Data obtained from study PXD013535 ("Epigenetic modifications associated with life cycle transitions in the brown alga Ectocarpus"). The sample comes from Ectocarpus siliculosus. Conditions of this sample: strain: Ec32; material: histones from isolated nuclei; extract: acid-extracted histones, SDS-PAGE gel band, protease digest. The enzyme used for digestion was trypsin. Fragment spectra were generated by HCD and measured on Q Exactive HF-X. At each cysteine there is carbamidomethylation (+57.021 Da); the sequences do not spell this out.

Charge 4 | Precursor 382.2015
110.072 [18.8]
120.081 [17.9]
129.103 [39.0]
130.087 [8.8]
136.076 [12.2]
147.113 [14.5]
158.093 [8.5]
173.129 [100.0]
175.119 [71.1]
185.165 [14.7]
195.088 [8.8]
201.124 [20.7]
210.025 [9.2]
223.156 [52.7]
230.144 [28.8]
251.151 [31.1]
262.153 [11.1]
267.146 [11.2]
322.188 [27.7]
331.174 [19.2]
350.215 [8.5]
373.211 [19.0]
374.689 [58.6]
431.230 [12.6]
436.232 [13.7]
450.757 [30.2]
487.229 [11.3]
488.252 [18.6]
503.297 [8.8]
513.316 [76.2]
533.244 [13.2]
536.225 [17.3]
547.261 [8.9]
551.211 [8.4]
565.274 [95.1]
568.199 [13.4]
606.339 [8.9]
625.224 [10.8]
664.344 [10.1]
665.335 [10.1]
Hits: {"GSGHIVNISSDAGRR": 0.99}
Mods: none | Chemical formula: C61H104N24O22 | Calculated mass: 1524.7757 Da | Precursor error: +0.8 ppm | Bond coverage: 7 of 14 | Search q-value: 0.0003 | Source protein: NADP-dependent 3-hydroxy acid dehydrogenase YdfG (Esi_0000_0399, D8LBE2) | Position in protein: 134-148 | Observed mass: 1524.777 Da | Order not fixed by the main ion series: G1-V6, S10-D11, G13-R14
Fragment annotation:
110.072 [18.8] (imm. H)
120.081 [17.9] (n/a)
129.103 [39.0] (n/a)
130.087 [8.8] (y3+++)
136.076 [12.2] (n/a)
147.113 [14.5] (n/a)
158.093 [8.5] (y1-NH3)
173.129 [100.0] (n/a)
175.119 [71.1] (y1)
185.165 [14.7] (n/a)
195.088 [8.8] (n/a)
201.124 [20.7] (n/a)
210.025 [9.2] (n/a)
223.156 [52.7] (n/a)
230.144 [28.8] (y4++)
251.151 [31.1] (n/a)
262.153 [11.1] (n/a)
267.146 [11.2] (b6-H2O++)
322.188 [27.7] (n/a)
331.174 [19.2] (y6++)
350.215 [8.5] (n/a)
373.211 [19.0] (n/a)
374.689 [58.6] (y7++)
431.230 [12.6] (y8++)
436.232 [13.7] (n/a)
450.757 [30.2] (n/a)
487.229 [11.3] (n/a)
488.252 [18.6] (y9++)
503.297 [8.8] (n/a)
513.316 [76.2] (n/a)
533.244 [13.2] (n/a)
536.225 [17.3] (n/a)
547.261 [8.9] (n/a)
551.211 [8.4] (n/a)
565.274 [95.1] (n/a)
568.199 [13.4] (n/a)
606.339 [8.9] (n/a)
625.224 [10.8] (n/a)
664.344 [10.1] (n/a)
665.335 [10.1] (b7)